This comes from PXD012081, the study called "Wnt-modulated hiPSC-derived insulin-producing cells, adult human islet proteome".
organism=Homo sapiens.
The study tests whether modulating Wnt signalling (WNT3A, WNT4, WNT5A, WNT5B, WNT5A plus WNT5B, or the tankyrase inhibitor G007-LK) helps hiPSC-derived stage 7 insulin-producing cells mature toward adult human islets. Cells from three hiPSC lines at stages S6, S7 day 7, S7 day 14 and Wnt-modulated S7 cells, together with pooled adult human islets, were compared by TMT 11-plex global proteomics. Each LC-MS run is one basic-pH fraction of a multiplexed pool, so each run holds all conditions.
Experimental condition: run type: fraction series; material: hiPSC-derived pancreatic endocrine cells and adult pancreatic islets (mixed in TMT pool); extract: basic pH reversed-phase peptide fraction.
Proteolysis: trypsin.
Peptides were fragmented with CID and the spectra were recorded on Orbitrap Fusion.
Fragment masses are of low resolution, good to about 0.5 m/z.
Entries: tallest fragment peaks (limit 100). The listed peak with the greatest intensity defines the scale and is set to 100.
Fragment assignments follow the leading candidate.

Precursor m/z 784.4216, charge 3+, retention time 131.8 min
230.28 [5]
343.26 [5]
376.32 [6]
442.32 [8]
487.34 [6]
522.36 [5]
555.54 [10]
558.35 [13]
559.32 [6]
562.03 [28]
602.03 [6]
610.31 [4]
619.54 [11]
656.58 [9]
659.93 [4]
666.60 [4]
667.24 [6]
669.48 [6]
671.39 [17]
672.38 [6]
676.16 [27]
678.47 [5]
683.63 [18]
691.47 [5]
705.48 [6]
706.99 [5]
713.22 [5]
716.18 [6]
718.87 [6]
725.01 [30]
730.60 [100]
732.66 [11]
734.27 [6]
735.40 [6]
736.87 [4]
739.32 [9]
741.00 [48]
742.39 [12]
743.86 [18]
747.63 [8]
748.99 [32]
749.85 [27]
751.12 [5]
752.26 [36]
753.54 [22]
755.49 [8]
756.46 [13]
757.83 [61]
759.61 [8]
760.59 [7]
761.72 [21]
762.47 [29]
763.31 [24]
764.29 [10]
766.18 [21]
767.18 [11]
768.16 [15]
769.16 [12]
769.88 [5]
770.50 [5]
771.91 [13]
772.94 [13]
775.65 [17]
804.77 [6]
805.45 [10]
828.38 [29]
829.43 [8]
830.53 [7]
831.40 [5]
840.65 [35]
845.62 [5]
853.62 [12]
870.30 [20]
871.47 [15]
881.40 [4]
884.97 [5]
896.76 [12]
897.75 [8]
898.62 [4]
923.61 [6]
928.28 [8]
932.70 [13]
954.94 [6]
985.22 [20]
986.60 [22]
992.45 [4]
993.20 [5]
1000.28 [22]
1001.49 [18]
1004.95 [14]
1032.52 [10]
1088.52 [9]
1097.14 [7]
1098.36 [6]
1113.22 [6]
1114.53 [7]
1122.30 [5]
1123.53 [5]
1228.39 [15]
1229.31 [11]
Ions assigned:
ion	m/z
y5	558.35
y6	671.39
y7	742.39
y8	870.30
y9	985.22
y10	1122.30
y10 2+	562.03
y11 2+	619.54
y12 2+	676.16
y14 2+	761.72
y18 2+	954.94
b1	343.26
b2	442.32
b5	713.22
b6	828.38
b8	1000.28
b10	1228.39
b11 2+	683.63
b12 2+	741.00
b13 2+	804.77
b14 2+	840.65
b15 2+	896.76
b16 2+	932.70
b19 2+	1088.52
y5 isotope	559.32
y6 isotope	672.38
b6 isotope	829.43
b10 isotope	1229.31
Peptide: [TMT6plex]-IVITGDGDIDHDQALAQAIR picked at isotope +1
Certainty: 0.50
Lower-ranked matches: [TMT6plex]-IVITGDGDIDHDQ[Deamidated]ALAQAIR (confidence 0.35); anything else (confidence 0.15)
Deamidation and a 13C precursor both add about 1 Da.
From protein: Band 4.1-like protein 2 (EPB41L2, O43491)
Protein's organism: Homo sapiens
Measured neutral mass: 2350.243 Da (M+1 peak)